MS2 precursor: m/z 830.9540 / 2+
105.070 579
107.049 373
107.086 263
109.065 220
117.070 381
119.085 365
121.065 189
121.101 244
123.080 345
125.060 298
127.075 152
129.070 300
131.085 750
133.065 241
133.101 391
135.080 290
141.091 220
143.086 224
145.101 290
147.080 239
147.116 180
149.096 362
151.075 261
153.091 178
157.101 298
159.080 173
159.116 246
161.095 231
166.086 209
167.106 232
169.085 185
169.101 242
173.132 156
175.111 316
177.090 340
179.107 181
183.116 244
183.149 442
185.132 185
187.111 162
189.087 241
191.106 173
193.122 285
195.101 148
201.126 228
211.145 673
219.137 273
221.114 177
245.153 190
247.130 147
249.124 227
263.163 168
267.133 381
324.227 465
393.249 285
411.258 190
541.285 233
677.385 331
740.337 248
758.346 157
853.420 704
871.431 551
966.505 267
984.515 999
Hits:
* SVHTMTTLIPILSTF	0.99
Mods: none; Molecular formula: C76H125N17O22S; Error: +1.7 ppm; Matched intensity: 26%; Protein: Sigma intracellular receptor 2 (TMEM97, Q5BJF2); Position in protein: 104-118; Protein's organism: Homo sapiens; Observed mass: 1659.893 Da; Order not shown by the fragments: S1-T7, I11-S13
Peak annotations: 166.09 = y1, 249.12 = y2-H2O, 267.13 = y2, 324.23 = LIP internal, 411.26 = PILS internal, 541.29 = b10^2, 677.39 = y6, 740.34 = b7-H2O, 758.35 = b7, 853.42 = b8-H2O, 871.43 = b8, 966.51 = b9-H2O, 984.52 = b9

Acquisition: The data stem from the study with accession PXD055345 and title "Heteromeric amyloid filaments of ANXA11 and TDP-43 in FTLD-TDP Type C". Sample organism: Homo sapiens. Recorded for this sample: material: prefrontal cortex, sarkosyl-insoluble filament extract; clinical group: FTLD-TDP type C; extract: sarkosyl-insoluble, chymotrypsin digest; fraction: 5. enzyme=chymotrypsin. The instrument was Q Exactive Plus, and the fragmentation method was HCD.